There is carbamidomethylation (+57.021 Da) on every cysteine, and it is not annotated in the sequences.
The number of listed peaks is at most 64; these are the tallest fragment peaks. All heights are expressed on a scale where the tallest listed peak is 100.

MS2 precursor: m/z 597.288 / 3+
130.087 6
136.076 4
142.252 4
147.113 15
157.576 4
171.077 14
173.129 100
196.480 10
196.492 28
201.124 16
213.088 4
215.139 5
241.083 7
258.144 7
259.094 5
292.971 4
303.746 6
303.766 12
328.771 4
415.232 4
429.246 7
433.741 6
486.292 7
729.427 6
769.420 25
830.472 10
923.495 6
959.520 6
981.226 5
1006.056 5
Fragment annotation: [(147.113, "y1 +K"), (486.292, "y4 +PLE"), (729.427, "y6 +SR"), (830.472, "y7 +T"), (959.520, "y8 +E"), (201.124, "b2 +SL"), (130.087, "y1-NH3"), (258.144, "y2-H2O"), (173.129, "a2"), (241.083, "internal-EE-H2O"), (259.094, "internal-EE")]
Candidate: SLEEEDQETSRPLEK
Chance of being right: 90%
Modified residues: none; Chemical formula: C73H120N20O32; Calculated mass: 1788.8378 Da; Share of listed intensity explained: 54%; Bonds covered: 6 of 14; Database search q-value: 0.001; Protein: Nestin (NES, F6YXF3); Residues: 769-783; Protein's organism: Equus caballus; Precursor neutral mass: 1788.842 Da

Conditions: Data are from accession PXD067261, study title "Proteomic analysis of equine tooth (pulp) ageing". Organism: Equus caballus. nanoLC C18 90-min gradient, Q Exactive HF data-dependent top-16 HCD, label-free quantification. Experimental condition: material: dental pulp of cheek tooth; extract: guanidine hydrochloride extract. Digest: trypsin. Instrument | Q Exactive HF.